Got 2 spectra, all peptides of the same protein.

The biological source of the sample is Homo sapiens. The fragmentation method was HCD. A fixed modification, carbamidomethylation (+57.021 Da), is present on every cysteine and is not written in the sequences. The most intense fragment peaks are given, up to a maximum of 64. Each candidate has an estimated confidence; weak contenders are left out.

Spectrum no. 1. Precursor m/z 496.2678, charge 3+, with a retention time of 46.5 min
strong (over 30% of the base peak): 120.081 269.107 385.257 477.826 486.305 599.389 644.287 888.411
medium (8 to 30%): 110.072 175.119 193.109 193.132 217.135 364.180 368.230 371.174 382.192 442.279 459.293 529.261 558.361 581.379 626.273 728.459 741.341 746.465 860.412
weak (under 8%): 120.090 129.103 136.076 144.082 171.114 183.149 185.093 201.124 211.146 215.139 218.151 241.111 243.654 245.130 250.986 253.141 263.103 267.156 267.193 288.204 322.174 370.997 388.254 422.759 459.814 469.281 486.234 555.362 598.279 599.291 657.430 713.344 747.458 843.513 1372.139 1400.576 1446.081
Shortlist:
#1 HMIFDPFLTPLR: confident, 99%
What each peak is: 175.119 y1+ | 288.204 y2+ | 385.257 y3+ | 193.132 y3++ | 486.305 y4+ | 243.654 y4++ | 599.389 y5+ | 746.465 y6+ | 843.513 y7+ | 269.107 b2+ | 382.192 b3+ | 529.261 b4+ | 644.287 b5+ | 741.341 b6+ | 371.174 b6++ | 888.411 b7+ | 368.230 y3-NH3+ | 469.281 y4-NH3+ | 581.379 y5-H2O+ | 364.180 b3-H2O+ | 626.273 b5-H2O+ | 241.111 a2+ | 713.344 a6+ | 860.412 a7+ | 183.149 int. PL-CO | 211.146 int. PL | 215.139 int. LT | 245.130 int. MI | 263.103 int. FD | 110.072 H immonium | 120.081 F immonium

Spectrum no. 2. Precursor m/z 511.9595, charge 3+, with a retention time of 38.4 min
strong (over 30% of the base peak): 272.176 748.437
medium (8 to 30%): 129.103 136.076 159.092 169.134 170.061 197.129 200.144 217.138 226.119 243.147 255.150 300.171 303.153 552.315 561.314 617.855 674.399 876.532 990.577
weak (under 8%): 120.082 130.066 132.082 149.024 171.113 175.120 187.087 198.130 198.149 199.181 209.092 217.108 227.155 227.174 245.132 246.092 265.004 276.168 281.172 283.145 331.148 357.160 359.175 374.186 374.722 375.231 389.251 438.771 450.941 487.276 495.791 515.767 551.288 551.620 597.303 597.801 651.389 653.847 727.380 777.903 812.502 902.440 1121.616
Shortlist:
#1 WIIMNKPVYITR: confident, 99%
What each peak is: 175.120 y1+ | 276.168 y2+ | 389.251 y3+ | 552.315 y4+ | 651.389 y5+ | 748.437 y6+ | 374.722 y6++ | 876.532 y7+ | 438.771 y7++ | 990.577 y8+ | 495.791 y8++ | 1121.616 y9+ | 561.314 y9++ | 617.855 y10++ | 674.399 y11++ | 300.171 b2+ | 487.276 y8-NH3++ | 272.176 a2+ | 169.134 int. PV-CO | 197.129 int. PV | 199.181 int. II-CO | 217.138 int. IM-CO | 227.174 int. II | 243.147 int. NK | 245.132 int. IM | 246.092 int. MN | 359.175 int. IMN | 374.186 int. MNK | 136.076 Y immonium | 159.092 W immonium

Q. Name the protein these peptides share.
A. Carbonic anhydrase-related protein 10 (CA10, Q9NS85).

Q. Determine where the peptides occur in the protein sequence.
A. HMIFDPFLTPLR (75-86), WIIMNKPVYITR (250-261).

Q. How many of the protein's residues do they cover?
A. 24 of 328 residues; coverage 7%.